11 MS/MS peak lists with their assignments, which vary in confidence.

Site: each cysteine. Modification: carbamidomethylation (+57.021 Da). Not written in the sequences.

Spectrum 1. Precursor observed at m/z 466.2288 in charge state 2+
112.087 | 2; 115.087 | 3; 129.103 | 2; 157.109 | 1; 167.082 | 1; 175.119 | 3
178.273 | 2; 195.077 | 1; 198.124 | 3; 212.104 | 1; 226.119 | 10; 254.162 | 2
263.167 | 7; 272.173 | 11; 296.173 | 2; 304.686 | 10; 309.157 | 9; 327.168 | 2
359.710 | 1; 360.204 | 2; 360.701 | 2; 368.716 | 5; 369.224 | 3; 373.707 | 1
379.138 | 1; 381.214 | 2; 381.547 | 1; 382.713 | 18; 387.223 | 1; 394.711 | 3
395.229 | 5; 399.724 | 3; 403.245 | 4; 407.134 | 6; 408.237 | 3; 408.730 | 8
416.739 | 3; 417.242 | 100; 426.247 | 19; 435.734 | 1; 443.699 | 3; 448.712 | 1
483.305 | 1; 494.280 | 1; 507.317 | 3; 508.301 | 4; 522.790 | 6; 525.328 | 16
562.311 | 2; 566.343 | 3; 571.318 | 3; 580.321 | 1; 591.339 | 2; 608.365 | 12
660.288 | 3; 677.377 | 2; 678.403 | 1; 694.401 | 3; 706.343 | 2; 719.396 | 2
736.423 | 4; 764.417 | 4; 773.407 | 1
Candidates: no reliable match

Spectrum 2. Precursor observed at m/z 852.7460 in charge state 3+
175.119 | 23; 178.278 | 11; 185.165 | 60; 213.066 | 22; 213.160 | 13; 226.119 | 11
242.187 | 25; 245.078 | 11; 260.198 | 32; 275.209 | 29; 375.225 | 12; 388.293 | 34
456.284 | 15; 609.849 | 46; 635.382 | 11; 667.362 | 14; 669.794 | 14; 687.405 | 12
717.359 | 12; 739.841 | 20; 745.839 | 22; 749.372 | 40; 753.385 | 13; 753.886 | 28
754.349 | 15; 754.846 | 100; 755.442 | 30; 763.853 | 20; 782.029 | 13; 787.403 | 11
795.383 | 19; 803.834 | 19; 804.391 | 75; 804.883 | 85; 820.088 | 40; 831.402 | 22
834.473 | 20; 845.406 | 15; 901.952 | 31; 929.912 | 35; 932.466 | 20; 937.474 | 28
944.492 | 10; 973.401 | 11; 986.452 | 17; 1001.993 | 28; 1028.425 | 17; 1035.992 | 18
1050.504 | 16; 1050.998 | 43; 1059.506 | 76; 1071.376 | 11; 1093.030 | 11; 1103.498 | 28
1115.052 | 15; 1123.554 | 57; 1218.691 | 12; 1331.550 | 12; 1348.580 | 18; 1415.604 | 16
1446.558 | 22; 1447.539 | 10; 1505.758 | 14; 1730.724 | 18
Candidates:
1. VIKDEALS[Phospho]DGDDLRDFPSDLKK: near certain, 99%
Modifications: phosphorylation on S8 | Cleavages seen: 10 of 21 | Order not fixed by the main ion series: V1-I2, K3-D4, A6-D9, G10-D11, L13-D15, P17-D19
Identified fragments:
275.209 → y2
388.293 → y3
687.405 → y6
834.473 → y7
1218.691 → y10
609.849 → y10++
667.362 → y11++
1505.758 → y13
753.385 → y13++
986.452 → y17++
782.029 → y20+++
213.160 → b2
456.284 → b4
845.406 → y15-H3PO4++
901.952 → y16-H3PO4++
937.474 → y17-H3PO4++
1001.993 → y18-H3PO4++
1059.506 → y19-H3PO4++
1123.554 → y20-H3PO4++
1035.992 → b19-H3PO4++
185.165 → a2
820.088 → precursor-H3PO4+++
242.187 → IK internal
245.078 → DE internal

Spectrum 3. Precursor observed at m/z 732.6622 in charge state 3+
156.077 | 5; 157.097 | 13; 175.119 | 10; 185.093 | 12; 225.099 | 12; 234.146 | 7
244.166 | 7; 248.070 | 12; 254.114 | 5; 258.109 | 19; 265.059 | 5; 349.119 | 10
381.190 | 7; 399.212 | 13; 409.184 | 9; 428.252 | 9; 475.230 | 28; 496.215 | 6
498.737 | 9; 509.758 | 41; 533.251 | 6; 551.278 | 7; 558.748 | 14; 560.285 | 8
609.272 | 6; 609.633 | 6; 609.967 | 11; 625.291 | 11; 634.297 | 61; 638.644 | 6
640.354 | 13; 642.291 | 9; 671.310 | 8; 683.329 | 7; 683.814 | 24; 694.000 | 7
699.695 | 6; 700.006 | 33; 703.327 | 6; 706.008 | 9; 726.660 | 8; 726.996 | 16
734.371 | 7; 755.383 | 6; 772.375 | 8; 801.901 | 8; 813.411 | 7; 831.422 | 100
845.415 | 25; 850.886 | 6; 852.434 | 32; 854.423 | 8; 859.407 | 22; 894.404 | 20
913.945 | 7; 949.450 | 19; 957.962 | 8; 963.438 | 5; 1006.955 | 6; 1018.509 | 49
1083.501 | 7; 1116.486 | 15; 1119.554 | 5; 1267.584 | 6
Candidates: unidentified

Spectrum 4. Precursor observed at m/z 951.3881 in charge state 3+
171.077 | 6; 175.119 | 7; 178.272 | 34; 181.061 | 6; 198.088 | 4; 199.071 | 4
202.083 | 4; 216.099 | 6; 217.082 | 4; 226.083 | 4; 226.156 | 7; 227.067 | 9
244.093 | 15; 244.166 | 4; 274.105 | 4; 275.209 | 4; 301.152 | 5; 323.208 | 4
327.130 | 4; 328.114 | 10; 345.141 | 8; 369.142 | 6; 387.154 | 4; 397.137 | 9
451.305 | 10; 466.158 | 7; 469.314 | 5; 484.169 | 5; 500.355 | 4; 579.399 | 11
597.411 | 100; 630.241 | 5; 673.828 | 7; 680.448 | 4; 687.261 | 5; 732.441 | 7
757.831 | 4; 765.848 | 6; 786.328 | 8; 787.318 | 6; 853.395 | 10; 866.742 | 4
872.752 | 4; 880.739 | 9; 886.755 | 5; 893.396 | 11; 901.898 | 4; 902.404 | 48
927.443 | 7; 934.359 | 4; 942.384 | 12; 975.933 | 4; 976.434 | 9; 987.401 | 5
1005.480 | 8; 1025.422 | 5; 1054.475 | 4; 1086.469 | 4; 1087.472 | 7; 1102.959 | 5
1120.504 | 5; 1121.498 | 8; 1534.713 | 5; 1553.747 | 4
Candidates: unidentified

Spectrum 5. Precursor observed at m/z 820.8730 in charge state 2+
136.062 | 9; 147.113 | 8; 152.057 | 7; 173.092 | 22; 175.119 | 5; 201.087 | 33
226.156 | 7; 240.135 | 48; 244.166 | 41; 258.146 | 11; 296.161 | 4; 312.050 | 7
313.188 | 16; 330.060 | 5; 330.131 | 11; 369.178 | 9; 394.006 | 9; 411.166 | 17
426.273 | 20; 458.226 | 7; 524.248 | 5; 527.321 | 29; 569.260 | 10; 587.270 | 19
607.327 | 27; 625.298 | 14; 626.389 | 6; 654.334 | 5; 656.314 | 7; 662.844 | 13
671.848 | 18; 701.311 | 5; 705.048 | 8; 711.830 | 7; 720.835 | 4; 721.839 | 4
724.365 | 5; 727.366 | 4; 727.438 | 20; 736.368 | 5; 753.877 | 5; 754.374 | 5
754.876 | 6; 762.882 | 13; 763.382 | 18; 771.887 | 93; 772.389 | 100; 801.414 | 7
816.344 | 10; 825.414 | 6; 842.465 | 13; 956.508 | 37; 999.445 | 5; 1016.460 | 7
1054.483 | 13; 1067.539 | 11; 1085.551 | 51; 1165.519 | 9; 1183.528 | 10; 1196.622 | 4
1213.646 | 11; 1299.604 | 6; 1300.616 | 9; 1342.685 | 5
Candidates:
1. AEEKENDTVTIS[Phospho]PK: near certain, 99%
Modifications: phosphorylation on S12 | Cleavages seen: 12 of 13 | Order not fixed by the main ion series: A1-E2
Identified fragments:
147.113 → y1
244.166 → y2
411.166 → y3
524.248 → y4
625.298 → y5
724.365 → y6
825.414 → y7
1054.483 → y9
1183.528 → y10
656.314 → y11++
720.835 → y12++
201.087 → b2
330.131 → b3
458.226 → b4
587.270 → b5
701.311 → b6
816.344 → b7
1016.460 → b9
226.156 → y2-H2O
313.188 → y3-H3PO4
426.273 → y4-H3PO4
527.321 → y5-H3PO4
626.389 → y6-H3PO4
727.438 → y7-H3PO4
842.465 → y8-H3PO4
956.508 → y9-H3PO4
1085.551 → y10-H3PO4
1165.519 → y10-H2O
1213.646 → y11-H3PO4
607.327 → y11-H3PO4++
1342.685 → y12-H3PO4
671.848 → y12-H3PO4++
711.830 → y12-H2O++
736.368 → y13-H3PO4++
569.260 → b5-H2O
1299.604 → b12-H3PO4
173.092 → a2
771.887 → precursor-H3PO4++
240.135 → EK-H2O internal
258.146 → EK internal
772.389 → precursor-H3PO4++ isotope
1300.616 → b12-H3PO4 isotope

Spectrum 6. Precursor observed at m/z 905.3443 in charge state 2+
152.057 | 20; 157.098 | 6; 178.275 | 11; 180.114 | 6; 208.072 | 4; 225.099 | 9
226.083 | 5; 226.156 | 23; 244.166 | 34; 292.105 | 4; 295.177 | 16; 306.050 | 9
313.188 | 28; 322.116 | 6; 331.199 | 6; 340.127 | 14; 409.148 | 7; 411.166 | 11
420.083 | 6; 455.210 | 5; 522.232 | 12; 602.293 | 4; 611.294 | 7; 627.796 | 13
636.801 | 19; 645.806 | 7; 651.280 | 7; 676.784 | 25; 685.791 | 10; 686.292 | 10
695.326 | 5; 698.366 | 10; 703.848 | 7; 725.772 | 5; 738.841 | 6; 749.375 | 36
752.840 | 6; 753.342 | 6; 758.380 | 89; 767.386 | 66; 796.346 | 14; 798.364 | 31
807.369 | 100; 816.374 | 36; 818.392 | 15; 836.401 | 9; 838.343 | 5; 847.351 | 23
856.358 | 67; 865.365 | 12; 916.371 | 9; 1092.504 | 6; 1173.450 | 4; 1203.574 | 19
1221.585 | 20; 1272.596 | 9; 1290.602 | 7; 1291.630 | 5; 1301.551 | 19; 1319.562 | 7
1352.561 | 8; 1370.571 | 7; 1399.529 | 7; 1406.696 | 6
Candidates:
1. HSDS[Phospho]IARS[Phospho]PCKS[Phospho]PK: very likely, 95%
Modifications: phosphorylation on S4, phosphorylation on S8 and phosphorylation on S12 | Cleavages seen: 6 of 13 | Order not fixed by the main ion series: H1-S2, S4-R7, P9-K11, P13-K14
Identified fragments:
244.166 → y2
411.166 → y3
796.346 → y6
225.099 → b2
340.127 → b3
847.351 → b7
1399.529 → b11
226.156 → y2-H2O
313.188 → y3-H3PO4
698.366 → y6-H3PO4
865.365 → y7-H3PO4
1092.504 → y9-H3PO4
322.116 → b3-H2O
409.148 → b4-H3PO4
522.232 → b5-H3PO4
749.375 → b7-H3PO4
916.371 → b8-H3PO4
1173.450 → b10-H3PO4
1301.551 → b11-H3PO4
651.280 → b11-H3PO4++
856.358 → precursor-H3PO4++

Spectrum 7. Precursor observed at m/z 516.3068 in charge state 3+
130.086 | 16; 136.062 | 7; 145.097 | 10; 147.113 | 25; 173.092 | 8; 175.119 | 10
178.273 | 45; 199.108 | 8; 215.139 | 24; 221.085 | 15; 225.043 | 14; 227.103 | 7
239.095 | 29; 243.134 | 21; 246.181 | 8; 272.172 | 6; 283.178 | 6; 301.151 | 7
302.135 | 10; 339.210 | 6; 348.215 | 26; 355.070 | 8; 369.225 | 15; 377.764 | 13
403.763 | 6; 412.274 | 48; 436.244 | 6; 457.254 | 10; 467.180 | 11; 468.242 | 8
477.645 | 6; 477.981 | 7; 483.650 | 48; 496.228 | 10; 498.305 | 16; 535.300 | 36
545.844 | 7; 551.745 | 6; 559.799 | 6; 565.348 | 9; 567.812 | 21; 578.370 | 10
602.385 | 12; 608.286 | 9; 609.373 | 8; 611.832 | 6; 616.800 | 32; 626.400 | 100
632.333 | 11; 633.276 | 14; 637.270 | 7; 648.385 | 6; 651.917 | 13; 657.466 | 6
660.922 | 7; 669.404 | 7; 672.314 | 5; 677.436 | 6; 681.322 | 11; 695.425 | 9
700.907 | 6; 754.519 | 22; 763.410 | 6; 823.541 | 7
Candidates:
1. RVLEKS[Phospho]PGKLLVK: near certain, 99%
Modifications: phosphorylation on S6 | Cleavages seen: 6 of 12 | Order not fixed by the main ion series: R1-E4, G8-L11
Identified fragments:
147.113 → y1
246.181 → y2
657.466 → y6
754.519 → y7
377.764 → y7++
498.305 → b4
626.400 → b5
700.907 → b12++
130.086 → y1-NH3
823.541 → y8-H3PO4
412.274 → y8-H3PO4++
609.373 → b5-NH3
695.425 → b6-H3PO4
348.215 → b6-H3PO4++
545.844 → b10-H3PO4++
602.385 → b11-H3PO4++
651.917 → b12-H3PO4++
483.650 → precursor-H3PO4+++
215.139 → LE-CO internal
243.134 → LE internal
283.178 → PGK internal

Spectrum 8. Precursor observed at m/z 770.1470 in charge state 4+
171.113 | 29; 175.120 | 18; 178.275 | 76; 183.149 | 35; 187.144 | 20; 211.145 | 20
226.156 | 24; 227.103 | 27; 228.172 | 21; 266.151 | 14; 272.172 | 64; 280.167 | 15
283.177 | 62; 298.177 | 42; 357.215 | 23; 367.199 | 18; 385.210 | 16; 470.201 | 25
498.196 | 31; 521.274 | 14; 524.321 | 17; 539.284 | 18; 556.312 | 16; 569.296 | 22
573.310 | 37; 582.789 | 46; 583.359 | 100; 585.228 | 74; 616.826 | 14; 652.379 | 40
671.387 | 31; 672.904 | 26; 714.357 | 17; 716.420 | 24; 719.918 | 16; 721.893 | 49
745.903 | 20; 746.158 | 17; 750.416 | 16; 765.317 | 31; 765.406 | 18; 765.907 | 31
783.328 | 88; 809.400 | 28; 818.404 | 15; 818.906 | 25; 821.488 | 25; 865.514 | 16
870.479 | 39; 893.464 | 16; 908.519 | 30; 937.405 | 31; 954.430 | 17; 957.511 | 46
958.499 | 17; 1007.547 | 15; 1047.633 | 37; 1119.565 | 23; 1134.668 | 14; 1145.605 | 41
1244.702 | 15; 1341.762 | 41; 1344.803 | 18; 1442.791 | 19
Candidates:
1. GDTSHSPTPGKVSSPLSPLSPGIKS[Phospho]PTIPR: near certain, 98%
Modifications: phosphorylation on S25 | Cleavages seen: 13 of 29 | Order not fixed by the main ion series: G1-H5, P7-T8, P9-G10, K11-V12, P15-L16, P18-L19, P21-S25, P26-I28
Identified fragments:
175.120 → y1
272.172 → y2
583.359 → y5
1145.605 → y10
573.310 → y10++
616.826 → y11++
1442.791 → y13
721.893 → y13++
765.406 → y14++
870.479 → y16++
957.511 → y18++
498.196 → b5
585.228 → b6
783.328 → b8
937.405 → b10
582.789 → b12++
818.404 → b17++
283.177 → y5-H2O++
652.379 → y6-H3PO4
1047.633 → y10-H3PO4
524.321 → y10-H3PO4++
1134.668 → y11-H3PO4
1344.803 → y13-H3PO4
672.904 → y13-H3PO4++
716.420 → y14-H3PO4++
821.488 → y16-H3PO4++
908.519 → y18-H3PO4++
765.317 → b8-H2O
809.400 → b17-H2O++
470.201 → a5
171.113 → GI internal
183.149 → PL-CO internal
211.145 → PL internal
228.172 → KV internal
280.167 → SPL-H2O internal
298.177 → SPL internal
385.210 → SSPL internal
556.312 → PGKVSS internal
765.907 → y14++ isotope
818.906 → b17++ isotope

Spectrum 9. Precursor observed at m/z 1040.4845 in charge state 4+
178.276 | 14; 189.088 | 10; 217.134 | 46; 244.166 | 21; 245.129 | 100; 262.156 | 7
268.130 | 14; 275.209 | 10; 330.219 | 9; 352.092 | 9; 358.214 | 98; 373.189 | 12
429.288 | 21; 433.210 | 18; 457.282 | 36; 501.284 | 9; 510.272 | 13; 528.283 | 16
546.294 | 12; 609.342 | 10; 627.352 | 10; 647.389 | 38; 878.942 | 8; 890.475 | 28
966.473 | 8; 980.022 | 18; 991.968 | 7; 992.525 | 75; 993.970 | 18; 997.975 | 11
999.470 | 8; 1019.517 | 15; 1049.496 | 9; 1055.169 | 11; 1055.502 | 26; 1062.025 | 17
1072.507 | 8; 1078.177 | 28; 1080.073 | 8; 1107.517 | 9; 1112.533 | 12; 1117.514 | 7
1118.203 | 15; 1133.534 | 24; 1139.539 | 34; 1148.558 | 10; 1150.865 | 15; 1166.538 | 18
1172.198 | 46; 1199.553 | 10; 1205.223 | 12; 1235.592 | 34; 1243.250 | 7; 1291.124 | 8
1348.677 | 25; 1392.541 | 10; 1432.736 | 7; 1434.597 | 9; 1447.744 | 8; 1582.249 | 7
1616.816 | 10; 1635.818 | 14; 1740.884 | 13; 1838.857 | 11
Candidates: no reliable match

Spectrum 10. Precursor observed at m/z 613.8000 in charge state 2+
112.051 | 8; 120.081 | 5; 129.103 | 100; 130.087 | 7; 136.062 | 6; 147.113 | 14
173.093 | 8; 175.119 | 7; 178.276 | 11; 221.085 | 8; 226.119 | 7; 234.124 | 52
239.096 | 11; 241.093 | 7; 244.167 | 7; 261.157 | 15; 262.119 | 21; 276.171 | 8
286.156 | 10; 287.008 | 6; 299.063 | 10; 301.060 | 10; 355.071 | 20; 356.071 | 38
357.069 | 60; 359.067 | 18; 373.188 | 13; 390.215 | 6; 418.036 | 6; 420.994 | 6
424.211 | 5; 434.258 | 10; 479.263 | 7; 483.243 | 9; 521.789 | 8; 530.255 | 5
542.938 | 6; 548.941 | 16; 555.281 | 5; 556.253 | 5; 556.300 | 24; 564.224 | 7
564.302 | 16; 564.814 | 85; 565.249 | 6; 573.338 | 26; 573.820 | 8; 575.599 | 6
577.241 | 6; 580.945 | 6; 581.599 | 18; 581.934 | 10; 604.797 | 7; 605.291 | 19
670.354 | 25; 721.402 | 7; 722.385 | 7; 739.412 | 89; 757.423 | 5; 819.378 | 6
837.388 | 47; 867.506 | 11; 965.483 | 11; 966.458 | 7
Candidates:
1. NFKPS[Phospho]PSKNK: very likely, 95%
Modifications: phosphorylation on S5 | Cleavages seen: 5 of 9 | Order not fixed by the main ion series: N1-F2, P4-S5, P6-K8
Identified fragments:
147.113 → y1
261.157 → y2
573.338 → y5
837.388 → y7
965.483 → y8
483.243 → y8++
262.119 → b2
390.215 → b3
129.103 → y1-H2O
130.087 → y1-NH3
739.412 → y7-H3PO4
819.378 → y7-H2O
867.506 → y8-H3PO4
434.258 → y8-H3PO4++
373.188 → b3-NH3
234.124 → a2
564.814 → precursor-H3PO4++
604.797 → precursor-H2O++
605.291 → precursor-NH3++
276.171 → FK internal
577.241 → PS[Phospho]PSK internal
120.081 → immonium F

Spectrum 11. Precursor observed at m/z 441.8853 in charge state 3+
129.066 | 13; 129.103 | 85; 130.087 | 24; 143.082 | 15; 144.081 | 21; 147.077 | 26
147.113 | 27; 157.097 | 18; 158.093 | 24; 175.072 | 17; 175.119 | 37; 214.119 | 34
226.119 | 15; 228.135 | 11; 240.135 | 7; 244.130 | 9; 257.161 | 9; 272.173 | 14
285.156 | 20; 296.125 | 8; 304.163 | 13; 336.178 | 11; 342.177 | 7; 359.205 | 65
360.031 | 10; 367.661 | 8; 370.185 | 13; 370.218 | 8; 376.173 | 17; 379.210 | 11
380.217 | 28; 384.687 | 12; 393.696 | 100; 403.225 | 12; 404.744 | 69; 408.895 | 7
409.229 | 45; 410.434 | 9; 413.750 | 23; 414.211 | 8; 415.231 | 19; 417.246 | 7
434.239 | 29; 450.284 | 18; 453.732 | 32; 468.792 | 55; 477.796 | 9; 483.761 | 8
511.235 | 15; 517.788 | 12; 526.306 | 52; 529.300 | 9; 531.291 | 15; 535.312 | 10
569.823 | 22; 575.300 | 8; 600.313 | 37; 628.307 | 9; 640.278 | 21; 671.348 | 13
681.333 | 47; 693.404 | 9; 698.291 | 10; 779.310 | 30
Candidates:
1. SSDKPIRT[Phospho]PSR: near certain, 98%
Modifications: phosphorylation on T8 | Cleavages seen: 4 of 10 | Order not fixed by the main ion series: D3-K4, P5-T8, P9-S10
Identified fragments:
175.119 → y1
359.205 → y3
453.732 → y7++
575.300 → y9++
175.072 → b2
158.093 → y1-NH3
342.177 → y3-NH3
404.744 → y7-H3PO4++
468.792 → y8-H3PO4++
526.306 → y9-H3PO4++
569.823 → y10-H3PO4++
434.239 → b8-H3PO4++
147.077 → a2
409.229 → precursor-H3PO4+++

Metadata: Species in the dataset: Saccharomyces cerevisiae and Homo sapiens. Source instrument: Orbitrap Fusion Lumos.